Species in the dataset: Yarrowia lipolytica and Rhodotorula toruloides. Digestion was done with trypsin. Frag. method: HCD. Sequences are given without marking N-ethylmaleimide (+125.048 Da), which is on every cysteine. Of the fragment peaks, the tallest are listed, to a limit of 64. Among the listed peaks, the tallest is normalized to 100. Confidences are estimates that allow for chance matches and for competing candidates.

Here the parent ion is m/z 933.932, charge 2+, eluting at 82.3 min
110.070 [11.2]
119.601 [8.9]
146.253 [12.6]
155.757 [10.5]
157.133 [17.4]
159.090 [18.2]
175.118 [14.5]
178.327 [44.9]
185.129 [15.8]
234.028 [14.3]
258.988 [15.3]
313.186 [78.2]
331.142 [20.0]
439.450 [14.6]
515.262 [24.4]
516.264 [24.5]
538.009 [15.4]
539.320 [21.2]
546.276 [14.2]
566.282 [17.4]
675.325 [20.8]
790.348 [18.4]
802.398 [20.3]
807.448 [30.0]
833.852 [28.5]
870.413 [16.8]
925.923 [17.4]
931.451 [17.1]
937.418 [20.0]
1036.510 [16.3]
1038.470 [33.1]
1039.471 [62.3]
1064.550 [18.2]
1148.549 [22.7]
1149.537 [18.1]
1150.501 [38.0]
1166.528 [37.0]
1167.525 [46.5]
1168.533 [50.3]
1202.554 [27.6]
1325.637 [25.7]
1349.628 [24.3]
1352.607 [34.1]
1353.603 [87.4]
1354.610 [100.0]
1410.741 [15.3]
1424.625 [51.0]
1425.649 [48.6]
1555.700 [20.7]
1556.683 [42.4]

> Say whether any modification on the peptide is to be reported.
No, nothing to report.

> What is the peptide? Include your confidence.
1. AIQMAWQTFDEWNAR - confident

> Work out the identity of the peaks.
313.186 is b3+; 1168.533 is y9+ 2nd isotope; 1167.525 is y9+ isotope; 1166.528 is y9+; 1352.607 is y10+; 1038.470 is y8+; 515.262 is b5+; 675.325 is y5+; 331.142 is int(QMA); 937.418 is y7+; 790.348 is y6+; 159.090 is imm. W; 157.133 is a2+; 185.129 is b2+; 175.118 is y1+; 546.276 is y4+

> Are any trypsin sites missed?
No.

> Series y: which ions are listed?
y1, y4, y5, y6, y7, y8, y9 and y10.